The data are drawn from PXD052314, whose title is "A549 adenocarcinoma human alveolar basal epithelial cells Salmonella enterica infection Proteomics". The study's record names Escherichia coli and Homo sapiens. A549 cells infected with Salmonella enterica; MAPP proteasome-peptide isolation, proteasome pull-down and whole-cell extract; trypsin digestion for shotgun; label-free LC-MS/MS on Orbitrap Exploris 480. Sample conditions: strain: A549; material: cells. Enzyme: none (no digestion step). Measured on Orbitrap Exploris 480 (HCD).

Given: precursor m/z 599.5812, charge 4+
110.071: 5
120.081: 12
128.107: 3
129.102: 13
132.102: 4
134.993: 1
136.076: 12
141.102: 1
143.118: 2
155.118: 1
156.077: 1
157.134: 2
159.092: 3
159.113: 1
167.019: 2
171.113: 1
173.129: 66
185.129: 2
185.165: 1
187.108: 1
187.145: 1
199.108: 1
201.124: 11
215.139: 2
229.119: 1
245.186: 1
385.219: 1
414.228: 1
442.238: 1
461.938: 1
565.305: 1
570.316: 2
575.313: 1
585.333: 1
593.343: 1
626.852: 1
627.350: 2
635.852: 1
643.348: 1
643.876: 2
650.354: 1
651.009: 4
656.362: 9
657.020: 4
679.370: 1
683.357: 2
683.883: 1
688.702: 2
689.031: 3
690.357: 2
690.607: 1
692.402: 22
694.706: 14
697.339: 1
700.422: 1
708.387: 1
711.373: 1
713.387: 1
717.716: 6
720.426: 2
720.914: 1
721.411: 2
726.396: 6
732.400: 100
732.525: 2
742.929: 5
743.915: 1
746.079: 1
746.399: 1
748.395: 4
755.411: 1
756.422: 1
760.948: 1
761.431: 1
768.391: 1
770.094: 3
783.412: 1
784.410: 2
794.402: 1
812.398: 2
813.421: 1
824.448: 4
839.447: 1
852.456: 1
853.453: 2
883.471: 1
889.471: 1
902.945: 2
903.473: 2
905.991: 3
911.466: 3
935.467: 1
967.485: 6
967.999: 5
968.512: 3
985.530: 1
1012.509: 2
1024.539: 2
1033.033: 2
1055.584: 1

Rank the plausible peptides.
SILDRYYTPTISRERAVELL
How sure: confident

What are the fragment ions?
132.102 y(1)+, 245.186 y(2)+, 643.876 y(11)++, 692.402 y(12)++, 461.938 y(12)+++, 742.929 y(13)++, 824.448 y(14)++, 905.991 y(15)++, 656.362 y(16)+++, 694.706 y(17)+++, 732.400 y(18)+++, 770.094 y(19)+++, 201.124 b(2)+, 585.333 b(5)+, 748.395 b(6)+, 911.466 b(7)+, 1012.509 b(8)+, 717.716 b(18)+++, 755.411 b(19)+++, 1055.584 y(9)-NH3+, 683.883 y(12)-NH3++, 1033.033 y(17)-NH3++, 173.129 a(2)+, 883.471 a(7)+, 143.118 internal AV-CO, 171.113 internal AV, 187.145 internal TI-CO, 199.108 internal TP, 215.139 internal TI, 229.119 internal LD, 385.219 internal LDR, 136.076 imm. Y

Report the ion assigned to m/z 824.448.
The peak at m/z 824.448 is assigned to y(14)++, which represents the last 14 residues (YTPTISRERAVELL), charge 2+.

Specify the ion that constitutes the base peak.
For m/z 732.400, the assignment is y(18)+++: the last 18 residues (LDRYYTPTISRERAVELL), charge 3+.

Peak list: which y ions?
y1, y2, y11, y12, y13, y14, y15, y16, y17, y18 and y19.

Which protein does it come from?
Proteasome subunit beta type-2 (PSMB2, P49721, Homo sapiens), residues 141 to 160.